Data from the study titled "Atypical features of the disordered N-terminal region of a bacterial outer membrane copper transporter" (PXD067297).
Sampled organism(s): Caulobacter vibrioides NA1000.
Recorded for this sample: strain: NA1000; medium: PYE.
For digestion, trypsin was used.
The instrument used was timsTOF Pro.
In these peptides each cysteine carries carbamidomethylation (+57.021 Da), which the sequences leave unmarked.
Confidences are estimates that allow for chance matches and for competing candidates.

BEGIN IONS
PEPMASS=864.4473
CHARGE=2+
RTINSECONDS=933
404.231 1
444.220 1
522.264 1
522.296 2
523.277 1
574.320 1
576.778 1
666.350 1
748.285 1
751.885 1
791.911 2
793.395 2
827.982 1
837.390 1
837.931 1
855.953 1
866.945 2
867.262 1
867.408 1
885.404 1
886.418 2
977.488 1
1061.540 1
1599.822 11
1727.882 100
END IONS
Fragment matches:
522.26: y4
751.89: y14(2+)
1599.82: y15 +P
791.91: y15-17(2+)
1727.88: precursor
Proposed peptides:
- GAPGQGSIQGQPKPYSR 60%
Observed mass: 1726.880 Da